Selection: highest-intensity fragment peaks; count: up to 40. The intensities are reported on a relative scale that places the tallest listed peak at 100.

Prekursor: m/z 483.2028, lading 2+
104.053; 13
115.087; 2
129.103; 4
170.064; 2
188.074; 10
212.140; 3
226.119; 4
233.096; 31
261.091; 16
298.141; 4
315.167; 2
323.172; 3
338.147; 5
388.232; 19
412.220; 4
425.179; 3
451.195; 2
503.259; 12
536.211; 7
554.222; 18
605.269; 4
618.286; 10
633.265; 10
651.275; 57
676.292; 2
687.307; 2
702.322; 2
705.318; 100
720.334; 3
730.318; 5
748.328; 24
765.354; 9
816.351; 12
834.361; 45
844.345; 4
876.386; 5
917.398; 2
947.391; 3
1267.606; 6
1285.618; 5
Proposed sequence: MESDDARAA
Certainty: 0.99
Formula: C36H60N12O17S; Cleavages seen: 5 of 8; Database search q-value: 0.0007; From protein: Protein phosphatase 1 regulatory subunit 14B (PPP1R14B, Q96C90); Location: 103-111; Measured neutral mass: 964.391 Da
Fragment ions: y7 at 705.318; y8 at 834.361; a2 at 233.096; y4 at 388.232; b2 at 261.091; immonium M at 104.053; y5 at 503.259; y8-H2O at 816.351; y6 at 618.286; y7-H2O at 687.307
Probable second peptide in the scan: AEHSEPPQA/2 at m/z 483.22, with y3 at 315.167; b3 at 338.147; y4 at 412.220; b4 at 425.179; b5 at 554.222; b6 at 651.275; b7 at 748.328; y7 at 765.354; b8 at 876.386

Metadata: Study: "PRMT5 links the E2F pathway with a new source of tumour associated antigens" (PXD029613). Derived from Homo sapiens. The samples were not digested with a protease. Instrument used: Orbitrap Fusion Lumos.